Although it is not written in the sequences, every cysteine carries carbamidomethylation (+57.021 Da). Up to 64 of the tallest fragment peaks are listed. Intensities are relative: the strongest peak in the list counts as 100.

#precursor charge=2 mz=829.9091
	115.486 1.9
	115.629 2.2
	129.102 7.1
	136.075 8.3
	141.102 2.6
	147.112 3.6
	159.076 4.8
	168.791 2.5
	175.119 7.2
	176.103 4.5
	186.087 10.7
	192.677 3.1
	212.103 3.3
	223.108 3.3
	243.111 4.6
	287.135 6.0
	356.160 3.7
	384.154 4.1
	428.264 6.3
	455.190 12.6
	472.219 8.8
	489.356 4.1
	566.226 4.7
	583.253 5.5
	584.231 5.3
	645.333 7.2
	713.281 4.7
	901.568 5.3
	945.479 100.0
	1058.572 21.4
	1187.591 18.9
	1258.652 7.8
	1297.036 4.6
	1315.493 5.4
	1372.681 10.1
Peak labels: y1 +R 175.119 | y4 +GPV 428.264 | y8 945.479 | y9 +I 1058.572 | y10 +E 1187.591 | y11 +A 1258.652 | y12 +N 1372.681 | b2 +TG 159.076 | b3 +Q 287.135 | b5 +NA 472.219 | b4-NH3 384.154 | b5-NH3 455.190 | b6-H2O 583.253 | b6-NH3 584.231 | GQ internal 186.087 | QN internal 243.111 | immonium Y 136.075
Hits:
1) TGQNAEIPEQYGPVR - 0.99
Explained intensity: 77%
Bonds covered: 8 of 14
Organism: Elysia crispata

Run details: Species of origin: Elysia crispata. Sample conditions: material: mucus; time: adult. Protein cleavage by trypsin. The instrument in this experiment was Q Exactive; ions were fragmented by HCD.